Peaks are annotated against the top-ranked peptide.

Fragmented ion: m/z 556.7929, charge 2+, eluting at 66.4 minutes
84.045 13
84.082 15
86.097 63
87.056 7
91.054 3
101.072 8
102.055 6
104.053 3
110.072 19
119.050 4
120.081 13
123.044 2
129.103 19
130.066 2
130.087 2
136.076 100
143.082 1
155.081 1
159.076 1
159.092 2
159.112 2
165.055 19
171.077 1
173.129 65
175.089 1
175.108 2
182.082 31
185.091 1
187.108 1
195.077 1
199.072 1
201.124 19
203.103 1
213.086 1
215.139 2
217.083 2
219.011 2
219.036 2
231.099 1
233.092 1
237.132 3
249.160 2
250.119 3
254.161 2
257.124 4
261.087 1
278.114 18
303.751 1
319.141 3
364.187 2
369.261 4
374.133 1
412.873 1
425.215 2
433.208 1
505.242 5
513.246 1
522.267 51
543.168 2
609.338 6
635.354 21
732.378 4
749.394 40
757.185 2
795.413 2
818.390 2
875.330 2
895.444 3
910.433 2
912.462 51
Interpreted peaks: 182.082 [y1]; 425.215 [y3]; 522.267 [y4]; 635.354 [y5]; 749.394 [y6]; 912.462 [y7]; 201.124 [b2]; 364.187 [b3]; 505.242 [y4-NH3]; 732.378 [y6-NH3]; 895.444 [y7-NH3]; 173.129 [a2]; 250.119 [internal-YN-CO]; 254.161 [internal-PR]; 278.114 [internal-YN]; 86.097 [Imm-L/I]; 87.056 [Imm-N]; 136.076 [Imm-Y]
Match: SLYNLPRSY (confidence 99%)
Formula: C51H77N13O15 | Calculated mass: 1111.5662 Da | Mass error: +4.5 ppm | Intensity explained: 71% | Observed mass: 1111.571 Da | Residues the ladder does not order: S1-L2, R7-S8

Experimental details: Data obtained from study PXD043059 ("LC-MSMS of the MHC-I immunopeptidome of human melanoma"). Species: Homo sapiens. Sample conditions: extract: MHC class I immunoprecipitated peptides. A protease was not used on the sample before the peptides were measured. Instrument | orbitrap.